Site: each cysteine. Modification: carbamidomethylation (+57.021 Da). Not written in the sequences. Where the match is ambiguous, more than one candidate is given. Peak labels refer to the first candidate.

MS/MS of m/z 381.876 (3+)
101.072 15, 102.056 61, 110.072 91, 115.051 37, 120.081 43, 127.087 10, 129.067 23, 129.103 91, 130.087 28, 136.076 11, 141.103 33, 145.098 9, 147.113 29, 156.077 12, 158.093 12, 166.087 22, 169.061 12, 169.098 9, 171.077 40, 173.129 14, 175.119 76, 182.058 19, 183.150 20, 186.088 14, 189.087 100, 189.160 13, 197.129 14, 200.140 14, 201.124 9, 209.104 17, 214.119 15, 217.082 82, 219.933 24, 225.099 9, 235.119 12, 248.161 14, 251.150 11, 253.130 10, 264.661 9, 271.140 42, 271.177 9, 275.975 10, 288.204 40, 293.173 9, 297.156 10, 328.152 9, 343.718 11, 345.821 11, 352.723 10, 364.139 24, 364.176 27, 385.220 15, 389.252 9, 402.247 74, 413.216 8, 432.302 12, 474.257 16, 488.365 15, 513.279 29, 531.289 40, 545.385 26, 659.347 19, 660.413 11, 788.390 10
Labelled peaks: y1 = 175.119, y2 = 288.204, y3 = 402.247, y4 = 531.289, y6 = 659.347, y7 = 788.390, y1-NH3 = 158.093, y2-NH3 = 271.177, y3-NH3 = 385.220, y4-H2O = 513.279, immonium E = 102.056
Interpretation: LK[+114.0429]EGAENLR
P(correct): 0.50
Alternatives: IK[+114.0429]EGAENLR [0.50]
The I/L forms fit the peaks equally well.
Precursor neutral mass: 1142.606 Da

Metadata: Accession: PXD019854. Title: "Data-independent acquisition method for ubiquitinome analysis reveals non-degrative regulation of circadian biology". Material from Homo sapiens was analysed. Sample conditions: strain: U2OS; material: cells; treatment: MG132 (proteasome inhibitor); dose: 10 µM; time: 4 h; medium: DMEM with 10% fetal bovine serum; extract: diGly (K-ε-GG) antibody enrichment; fraction: pool P1. Proteolysis: trypsin. Instrument: Q Exactive (fragmentation by HCD).